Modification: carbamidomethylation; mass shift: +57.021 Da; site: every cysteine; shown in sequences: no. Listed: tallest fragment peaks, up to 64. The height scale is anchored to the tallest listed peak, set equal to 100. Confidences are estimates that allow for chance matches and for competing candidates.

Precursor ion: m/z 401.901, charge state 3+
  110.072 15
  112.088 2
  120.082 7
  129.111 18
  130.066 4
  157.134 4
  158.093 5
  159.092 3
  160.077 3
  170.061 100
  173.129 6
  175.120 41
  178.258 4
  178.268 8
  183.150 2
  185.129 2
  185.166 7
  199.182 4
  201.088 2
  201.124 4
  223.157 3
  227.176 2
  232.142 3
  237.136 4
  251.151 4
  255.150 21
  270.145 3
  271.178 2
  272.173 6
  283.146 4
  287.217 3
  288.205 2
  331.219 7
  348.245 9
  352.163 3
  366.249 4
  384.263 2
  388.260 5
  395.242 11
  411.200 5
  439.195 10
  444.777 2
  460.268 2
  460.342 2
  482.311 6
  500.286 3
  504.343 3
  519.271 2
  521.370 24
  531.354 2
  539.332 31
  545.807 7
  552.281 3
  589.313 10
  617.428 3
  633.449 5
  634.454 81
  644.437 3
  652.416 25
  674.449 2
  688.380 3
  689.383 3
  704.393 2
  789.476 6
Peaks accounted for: 110.072 imm(H) | 112.088 imm(R-NH3) | 158.093 y1-NH3+ | 173.129 a2+ | 175.120 y1+ | 201.124 b2+ | 272.173 y2+ | 352.163 internal DVH | 395.242 y7++ | 439.195 internal SDVH | 444.777 y8++ | 482.311 y4+ | 539.332 y5+ | 545.807 y10++ | 552.281 b5+ | 652.416 y6+ | 789.476 y7+
Putative IDs:
  ISDVHLGPLPR | 0.99
Modified residues: none
Chemical formula: C54H90N16O15
Monoisotopic mass: 1202.6772 Da
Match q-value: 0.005
Protein: Phosphatase protein (RHE_CH03063, Q2K5Q6)
Location: 17-27
Organism: Rhizobium etli
Residues the ladder does not order: P8-L9

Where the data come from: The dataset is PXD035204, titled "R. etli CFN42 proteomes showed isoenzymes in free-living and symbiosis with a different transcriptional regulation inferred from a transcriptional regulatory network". Sample: Rhizobium etli CFN 42. Sample conditions: strain: CFN42; material: bacteroids from root nodules; setting: symbiosis with Phaseolus vulgaris; time: 18 days post-inoculation. Cleavage enzyme: trypsin. These are HCD spectra acquired on LTQ.